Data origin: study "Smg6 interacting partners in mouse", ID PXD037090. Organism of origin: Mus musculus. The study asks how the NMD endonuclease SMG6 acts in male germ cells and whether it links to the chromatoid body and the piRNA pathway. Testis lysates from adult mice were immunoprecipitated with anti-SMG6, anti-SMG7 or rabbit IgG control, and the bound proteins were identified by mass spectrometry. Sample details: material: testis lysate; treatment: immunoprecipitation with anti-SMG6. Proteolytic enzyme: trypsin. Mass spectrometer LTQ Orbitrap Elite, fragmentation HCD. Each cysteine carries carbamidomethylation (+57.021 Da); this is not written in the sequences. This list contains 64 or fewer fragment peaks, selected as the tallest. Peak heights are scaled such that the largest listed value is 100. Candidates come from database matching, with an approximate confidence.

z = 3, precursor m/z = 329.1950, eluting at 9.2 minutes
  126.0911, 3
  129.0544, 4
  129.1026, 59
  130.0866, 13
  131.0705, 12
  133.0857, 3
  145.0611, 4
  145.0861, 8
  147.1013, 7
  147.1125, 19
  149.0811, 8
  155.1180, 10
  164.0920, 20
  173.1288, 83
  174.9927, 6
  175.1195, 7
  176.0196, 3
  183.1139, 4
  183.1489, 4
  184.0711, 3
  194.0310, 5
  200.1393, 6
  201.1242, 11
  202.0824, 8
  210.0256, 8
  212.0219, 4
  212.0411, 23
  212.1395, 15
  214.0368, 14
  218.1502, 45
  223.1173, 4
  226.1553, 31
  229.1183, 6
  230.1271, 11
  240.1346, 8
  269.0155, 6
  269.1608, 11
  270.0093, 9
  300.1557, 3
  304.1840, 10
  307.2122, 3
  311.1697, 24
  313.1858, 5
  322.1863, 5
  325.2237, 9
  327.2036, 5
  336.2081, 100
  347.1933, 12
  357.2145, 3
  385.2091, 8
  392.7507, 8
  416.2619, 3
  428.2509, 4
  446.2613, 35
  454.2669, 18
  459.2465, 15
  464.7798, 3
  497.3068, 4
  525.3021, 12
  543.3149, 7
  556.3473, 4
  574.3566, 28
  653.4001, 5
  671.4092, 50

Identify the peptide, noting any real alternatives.
GGSLPKVEAK [near certain]

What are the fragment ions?
147.1125 y1, 218.1502 y2, 347.1933 y3, 446.2613 y4, 574.3566 y5, 671.4092 y6, 336.2081 y6 2+, 392.7507 y7 2+, 464.7798 y9 2+, 202.0824 b3, 129.1026 y1-H2O, 130.0866 y1-NH3, 200.1393 y2-H2O, 201.1242 y2-NH3, 428.2509 y4-H2O, 556.3473 y5-H2O, 653.4001 y6-H2O, 327.2036 y6-H2O 2+, 184.0711 b3-H2O, 300.1557 int VEA, 325.2237 int PKV, 357.2145 int KVE, 454.2669 int PKVE, 525.3021 int PKVEA

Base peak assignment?
For m/z 336.2081, the assignment is y6 2+: the last 6 residues (PKVEAK), charge 2+.

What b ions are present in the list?
b3.